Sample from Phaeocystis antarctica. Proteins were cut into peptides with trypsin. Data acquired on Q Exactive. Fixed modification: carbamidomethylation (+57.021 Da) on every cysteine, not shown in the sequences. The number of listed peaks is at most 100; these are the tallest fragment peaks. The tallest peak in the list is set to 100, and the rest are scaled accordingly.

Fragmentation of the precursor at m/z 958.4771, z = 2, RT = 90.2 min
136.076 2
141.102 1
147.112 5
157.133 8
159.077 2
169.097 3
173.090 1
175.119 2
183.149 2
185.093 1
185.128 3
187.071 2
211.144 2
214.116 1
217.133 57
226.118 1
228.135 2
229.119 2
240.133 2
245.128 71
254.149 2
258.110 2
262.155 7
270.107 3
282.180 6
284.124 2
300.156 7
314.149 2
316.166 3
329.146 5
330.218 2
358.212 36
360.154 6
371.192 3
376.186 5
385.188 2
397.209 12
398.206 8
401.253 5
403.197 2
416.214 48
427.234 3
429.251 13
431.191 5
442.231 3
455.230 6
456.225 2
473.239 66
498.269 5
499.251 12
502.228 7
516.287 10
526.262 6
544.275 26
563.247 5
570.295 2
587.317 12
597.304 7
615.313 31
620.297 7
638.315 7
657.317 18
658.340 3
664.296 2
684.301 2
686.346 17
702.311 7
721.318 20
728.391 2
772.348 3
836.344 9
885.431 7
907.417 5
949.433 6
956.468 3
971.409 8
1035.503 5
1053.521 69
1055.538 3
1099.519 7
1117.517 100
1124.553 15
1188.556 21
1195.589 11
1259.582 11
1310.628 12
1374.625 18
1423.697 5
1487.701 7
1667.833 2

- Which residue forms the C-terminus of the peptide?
  K (lysine).

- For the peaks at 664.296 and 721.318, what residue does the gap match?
  The gap amounts to 57.022; the matching residue is glycine (G) at residue mass 57.021.

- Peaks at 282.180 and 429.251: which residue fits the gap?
  The observed gap, 147.071, agrees with the residue mass of phenylalanine (F), 147.068.

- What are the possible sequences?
  AIPFLDAAPALDGTM[Oxidation]PGDK (secure, 99%)

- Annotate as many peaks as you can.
  1117.517: y11
1053.521: y11-64
473.239: int. PFLD
416.214: y4
358.212: int. IPF
615.313: int. PFLDAA
544.275: int. PFLDA
1188.556: y12
721.318: y7
657.317: y7-64
1374.625: y14
1124.553: y12-64
429.251: b4
1310.628: y14-64
499.251: y5-64
397.209: int. PALD
1259.582: y13
1195.589: y13-64
836.344: y8
398.206: y4-18
157.133: a2
502.228: y10-17(2+)
885.431: y9-64
1099.519: y11-18
300.156: int. LDA
1487.701: y15
282.180: b3
949.433: y9
563.247: y5
401.253: a4
147.112: y1
376.186: int. FLD
1423.697: y15-64
185.128: b2
371.192: int. LDAA
270.107: int. PGD
772.348: y8-64
956.468: y10-64
1667.833: y17-64
728.391: b7
258.110: int. DAA
664.296: y6
240.133: int. AAP